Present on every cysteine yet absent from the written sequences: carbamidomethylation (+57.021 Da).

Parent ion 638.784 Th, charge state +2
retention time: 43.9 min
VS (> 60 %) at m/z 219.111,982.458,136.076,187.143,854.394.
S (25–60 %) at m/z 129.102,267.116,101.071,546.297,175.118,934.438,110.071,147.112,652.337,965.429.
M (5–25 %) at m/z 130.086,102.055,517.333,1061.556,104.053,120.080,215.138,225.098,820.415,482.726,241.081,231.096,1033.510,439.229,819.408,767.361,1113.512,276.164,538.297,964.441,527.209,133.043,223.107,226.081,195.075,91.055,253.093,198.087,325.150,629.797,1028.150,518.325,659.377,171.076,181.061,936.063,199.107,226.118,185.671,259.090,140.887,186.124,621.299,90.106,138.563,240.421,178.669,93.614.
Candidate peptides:
1) YMQSDNVYTR (0.99)
Mods: none; Protein match: PPP4R1 (MEDL_32249, A0A8S3SFX2); Residues: 46-55; Organism: Mytilus edulis; Neutral mass: 1275.553 Da; Order taken from the database: none
Fragment matches: immonium Q (101.071) | immonium M (104.053) | immonium Y (136.076) | y1 (175.118) | a2 (267.116) | y2 (276.164) | y3 (439.229) | y8-H2O++ (482.726) | y4 (538.297) | y5 (652.337) | y6 (767.361) | y7 (854.394) | y8-H2O (964.441) | y8-NH3 (965.429) | y8 (982.458) | y9 (1113.512)

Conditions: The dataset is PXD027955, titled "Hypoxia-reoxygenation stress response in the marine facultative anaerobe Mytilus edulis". The sample was taken from Mytilus edulis. Recorded for this sample: material: digestive gland mitochondria; extract: phosphoprotein enrichment; treatment: normoxic control. The proteins underwent trypsin digestion. The measurements were made on Q Exactive.